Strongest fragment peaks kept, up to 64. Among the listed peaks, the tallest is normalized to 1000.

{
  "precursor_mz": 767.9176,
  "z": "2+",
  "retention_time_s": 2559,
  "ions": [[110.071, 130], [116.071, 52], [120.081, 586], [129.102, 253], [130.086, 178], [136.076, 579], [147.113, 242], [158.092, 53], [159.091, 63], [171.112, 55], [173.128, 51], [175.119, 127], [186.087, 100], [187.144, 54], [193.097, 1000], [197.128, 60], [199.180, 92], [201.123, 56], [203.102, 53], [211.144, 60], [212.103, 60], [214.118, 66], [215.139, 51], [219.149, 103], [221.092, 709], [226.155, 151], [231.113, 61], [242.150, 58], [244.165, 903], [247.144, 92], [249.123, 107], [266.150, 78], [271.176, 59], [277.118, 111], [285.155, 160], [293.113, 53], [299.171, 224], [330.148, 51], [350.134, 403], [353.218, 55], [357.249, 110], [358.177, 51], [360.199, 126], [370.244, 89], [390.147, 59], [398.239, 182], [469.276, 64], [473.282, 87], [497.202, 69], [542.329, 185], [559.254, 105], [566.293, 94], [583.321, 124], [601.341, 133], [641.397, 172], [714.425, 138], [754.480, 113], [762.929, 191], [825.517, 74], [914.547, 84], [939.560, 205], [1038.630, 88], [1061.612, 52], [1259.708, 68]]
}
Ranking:
#1 GYEFVNAIVGGAIPK - 0.99
Modifications: none
Precursor mass error: +1.0 ppm
Share of listed intensity explained: 73%
Observed mass: 1533.821 Da
Order not shown by the fragments: G1-Y2, G10-A12
Fragment ions: 120.081 (Imm-F); 129.102 (y1-H2O); 130.086 (y1-NH3); 136.076 (Imm-Y); 147.113 (y1); 158.092 (internal-NA-CO); 186.087 (internal-NA); 193.097 (a2); 211.144 (internal-IP); 214.118 (internal-VN); 219.149 (internal-FV-CO); 221.092 (b2); 226.155 (y2-H2O); 242.150 (internal-GAI); 244.165 (y2); 247.144 (internal-FV); 249.123 (internal-EF-CO); 277.118 (internal-EF); 285.155 (internal-VNA); 293.113 (internal-YE); 299.171 (internal-NAI); 350.134 (b3); 357.249 (y3); 398.239 (internal-VNAI); 497.202 (b4); 542.329 (y6); 641.397 (y7); 754.480 (y8); 825.517 (y9); 939.560 (y10); 1038.630 (y11)

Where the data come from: Proteolytic enzyme: trypsin. How were the spectra acquired? On Q Exactive, using HCD.